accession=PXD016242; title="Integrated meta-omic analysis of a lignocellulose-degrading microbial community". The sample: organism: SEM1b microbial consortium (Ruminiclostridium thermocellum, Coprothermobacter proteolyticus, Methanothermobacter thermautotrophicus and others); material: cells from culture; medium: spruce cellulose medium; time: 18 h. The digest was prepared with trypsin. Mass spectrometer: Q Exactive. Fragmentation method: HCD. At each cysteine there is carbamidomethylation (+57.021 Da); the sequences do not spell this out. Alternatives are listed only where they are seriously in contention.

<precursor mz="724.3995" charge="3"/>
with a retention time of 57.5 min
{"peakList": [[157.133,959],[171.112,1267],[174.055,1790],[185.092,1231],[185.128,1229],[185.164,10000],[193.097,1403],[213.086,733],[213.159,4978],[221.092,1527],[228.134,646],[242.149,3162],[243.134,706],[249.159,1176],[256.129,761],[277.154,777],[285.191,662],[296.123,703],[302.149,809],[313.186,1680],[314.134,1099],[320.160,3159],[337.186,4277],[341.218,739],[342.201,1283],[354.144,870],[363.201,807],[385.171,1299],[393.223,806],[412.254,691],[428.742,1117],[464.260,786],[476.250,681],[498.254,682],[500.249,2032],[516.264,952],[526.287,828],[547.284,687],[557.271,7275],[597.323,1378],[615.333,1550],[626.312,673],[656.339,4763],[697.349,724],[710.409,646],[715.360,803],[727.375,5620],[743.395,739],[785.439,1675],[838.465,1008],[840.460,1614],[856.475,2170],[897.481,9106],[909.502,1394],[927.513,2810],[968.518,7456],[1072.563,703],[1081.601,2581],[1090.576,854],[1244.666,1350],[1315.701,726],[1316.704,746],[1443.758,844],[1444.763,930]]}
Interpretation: VIETTALGAAYLAGLAVGYW[+3.9949]K
Chance of being right: 90%
Mods: oxidation to kynurenine on W20 | Elemental formula: C102H159N23O29 | Monoisotopic mass: 2170.1674 Da | Bonds covered: 16 of 20 | Protein match: Glycerol kinase (glpK, F4LVR2) | Location: 433-453 | Observed mass: 2170.177 Da | Order not shown by the fragments: V1-I2, T4-A6, W20-K21
Marked peaks: 337.186 y2, 500.249 y3, 557.271 y4, 656.339 y5, 727.375 y6, 840.460 y7, 897.481 y8, 968.518 y9, 1081.601 y10, 1244.666 y11, 1315.701 y12, 1443.758 y14, 213.159 b2, 342.201 b3, 615.333 b6, 785.439 b8, 856.475 b9, 927.513 b10, 1090.576 b11, 320.160 y2-17, 476.250 y9-17(2+), 526.287 b5-18, 597.323 b6-18, 710.409 b7-18, 838.465 b9-18, 909.502 b10-18, 1072.563 b11-18, 185.164 a2, 157.133 internal AL-28, 171.112 internal LG, 185.128 internal AL, 193.097 internal GY-28, 221.092 internal GY, 228.134 internal AVG, 242.149 internal ALG, 243.134 internal IE, 249.159 internal YL-28, 277.154 internal YL, 313.186 internal ALGA, 341.218 internal GLAV, 354.144 internal YW[+3.9949], 1316.704 y12 13C, 1444.763 y14 13C